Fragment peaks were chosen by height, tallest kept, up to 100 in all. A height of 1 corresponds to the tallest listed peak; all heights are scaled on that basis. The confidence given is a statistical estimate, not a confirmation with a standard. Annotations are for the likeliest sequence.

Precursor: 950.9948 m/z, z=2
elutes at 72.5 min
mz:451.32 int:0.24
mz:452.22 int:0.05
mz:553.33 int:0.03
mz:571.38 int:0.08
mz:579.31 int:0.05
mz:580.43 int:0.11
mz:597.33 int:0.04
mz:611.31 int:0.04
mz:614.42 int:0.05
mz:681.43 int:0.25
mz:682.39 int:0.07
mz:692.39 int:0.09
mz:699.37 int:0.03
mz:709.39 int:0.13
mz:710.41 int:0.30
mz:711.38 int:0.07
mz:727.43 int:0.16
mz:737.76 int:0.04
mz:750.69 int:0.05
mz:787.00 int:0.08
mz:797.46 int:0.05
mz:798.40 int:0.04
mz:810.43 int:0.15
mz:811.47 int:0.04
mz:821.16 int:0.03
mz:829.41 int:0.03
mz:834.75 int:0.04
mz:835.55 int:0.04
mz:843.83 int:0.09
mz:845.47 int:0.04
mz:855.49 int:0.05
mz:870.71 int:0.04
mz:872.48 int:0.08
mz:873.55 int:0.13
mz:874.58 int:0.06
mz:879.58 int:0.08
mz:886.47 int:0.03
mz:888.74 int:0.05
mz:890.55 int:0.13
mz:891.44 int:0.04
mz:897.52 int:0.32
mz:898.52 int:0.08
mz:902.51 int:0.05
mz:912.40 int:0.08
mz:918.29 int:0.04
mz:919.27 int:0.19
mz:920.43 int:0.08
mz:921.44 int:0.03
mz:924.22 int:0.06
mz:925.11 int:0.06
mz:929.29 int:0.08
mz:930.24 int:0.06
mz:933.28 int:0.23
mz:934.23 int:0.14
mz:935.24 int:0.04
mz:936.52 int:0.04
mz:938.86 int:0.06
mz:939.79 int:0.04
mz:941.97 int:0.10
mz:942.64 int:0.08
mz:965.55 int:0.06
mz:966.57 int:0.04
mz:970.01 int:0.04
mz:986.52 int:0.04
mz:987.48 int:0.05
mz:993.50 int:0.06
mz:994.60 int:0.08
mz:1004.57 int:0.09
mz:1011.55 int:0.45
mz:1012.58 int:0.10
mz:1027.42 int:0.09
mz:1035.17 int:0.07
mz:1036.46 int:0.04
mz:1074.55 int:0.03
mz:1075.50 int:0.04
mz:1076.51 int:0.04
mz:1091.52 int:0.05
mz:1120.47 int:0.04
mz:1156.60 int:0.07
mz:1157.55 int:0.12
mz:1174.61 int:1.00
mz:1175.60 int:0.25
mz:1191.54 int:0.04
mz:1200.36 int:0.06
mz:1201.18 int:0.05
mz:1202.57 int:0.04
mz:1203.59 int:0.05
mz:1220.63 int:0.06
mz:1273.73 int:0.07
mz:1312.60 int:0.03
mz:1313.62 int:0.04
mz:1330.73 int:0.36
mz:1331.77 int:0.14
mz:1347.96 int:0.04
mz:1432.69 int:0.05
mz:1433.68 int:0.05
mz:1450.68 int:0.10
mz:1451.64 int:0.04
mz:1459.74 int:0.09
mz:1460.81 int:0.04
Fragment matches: 451.32 [y1], 580.43 [y2], 681.43 [y3], 810.43 [y4], 897.52 [y5], 1011.55 [y6], 1174.61 [y7], 1273.73 [y8], 1330.73 [y9], 1459.74 [y10], 571.38 [b5], 727.43 [b7], 890.55 [b8], 1004.57 [b9], 1091.52 [b10], 1220.63 [b11], 1450.68 [b13], 879.58 [y5-H2O], 993.50 [y6-H2O], 994.60 [y6-NH3], 1156.60 [y7-H2O], 1157.55 [y7-NH3], 1312.60 [y9-H2O], 553.33 [b5-H2O], 611.31 [b6-NH3], 709.39 [b7-H2O], 710.41 [b7-NH3], 872.48 [b8-H2O], 873.55 [b8-NH3], 986.52 [b9-H2O], 987.48 [b9-NH3], 1074.55 [b10-NH3], 1202.57 [b11-H2O], 1203.59 [b11-NH3], 1432.69 [b13-H2O], 1433.68 [b13-NH3], 941.97 [precursor-H2O++], 452.22 [y1 isotope], 682.39 [y3 isotope], 711.38 [b7-NH3 isotope], 811.47 [y4 isotope], 874.58 [b8-NH3 isotope], 891.44 [b8 isotope], 898.52 [y5 isotope], 1012.58 [y6 isotope], 1175.60 [y7 isotope], 1331.77 [y9 isotope], 1451.64 [b13 isotope], 1460.81 [y10 isotope]
Ranked matches:
#1 LTNLEGVYNSETEK[TMTpro] (99%)
PTMs: a TMTpro tag on K14
Chemical formula: C76[13C]7H134N18[15N]2O30
Intensity explained: 67%
Species: Rattus norvegicus
Observed mass: 1899.975 Da

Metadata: Sample from Rattus norvegicus. Sample conditions: material: neurointermediate lobe of pituitary; strain: Sprague Dawley; fraction: 12. The protein sample was treated with trypsin for digestion. Precursors were fragmented using CID; instrument: Orbitrap Fusion Lumos. Fragment masses are of low resolution, good to about 0.5 m/z.